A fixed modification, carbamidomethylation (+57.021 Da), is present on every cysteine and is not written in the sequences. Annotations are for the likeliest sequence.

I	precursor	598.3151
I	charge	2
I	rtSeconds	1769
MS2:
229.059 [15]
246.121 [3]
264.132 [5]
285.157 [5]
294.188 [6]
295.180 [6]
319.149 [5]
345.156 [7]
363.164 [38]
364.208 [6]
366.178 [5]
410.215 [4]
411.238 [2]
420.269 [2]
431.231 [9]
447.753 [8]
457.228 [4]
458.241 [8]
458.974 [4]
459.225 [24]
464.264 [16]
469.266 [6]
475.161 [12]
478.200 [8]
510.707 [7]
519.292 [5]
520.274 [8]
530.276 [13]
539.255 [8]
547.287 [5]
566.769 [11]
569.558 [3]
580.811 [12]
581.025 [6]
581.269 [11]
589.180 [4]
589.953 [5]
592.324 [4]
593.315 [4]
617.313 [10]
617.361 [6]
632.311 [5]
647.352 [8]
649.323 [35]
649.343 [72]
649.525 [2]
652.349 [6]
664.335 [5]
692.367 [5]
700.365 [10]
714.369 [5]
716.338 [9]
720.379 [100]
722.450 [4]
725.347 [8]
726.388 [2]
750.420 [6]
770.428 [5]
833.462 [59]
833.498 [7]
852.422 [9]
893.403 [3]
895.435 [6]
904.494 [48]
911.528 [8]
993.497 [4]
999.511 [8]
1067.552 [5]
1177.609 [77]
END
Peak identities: 464.264 (y4+), 592.324 (y6+ +GA), 649.343 (y7+ +G), 720.379 (y8+ +A), 833.462 (y9+ +I), 904.494 (y10+ +A), 1067.552 (y11+ +Y), 363.164 (b3+ +QYA), 547.287 (b5+ +IA), 632.311 (y7-NH3+), 345.156 (b3-H2O+), 458.241 (b4-H2O+), 459.225 (b4-NH3+), 714.369 (b8-H2O+), 264.132 (a2+), 519.292 (a5+)
Suggested sequence: QYAIAGGAAAFR [99%]
Mods: none | Share of listed intensity explained: 48% | Backbone bonds with an ion: 7 of 11 | Source protein: Cbb3-type cytochrome c oxidase subunit (ccoP, Q57F00) | Residues: 107-118 | Neutral mass: 1194.616 Da

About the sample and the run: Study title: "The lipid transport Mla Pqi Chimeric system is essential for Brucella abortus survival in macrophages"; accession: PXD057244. The sample derives from Brucella abortus. Sample conditions: material: cell lysate; extract: Strep-tag affinity pull-down of MpcA (MagStrep XT beads). Peptides were generated by digestion with trypsin. Spectrometer: timsTOF Pro.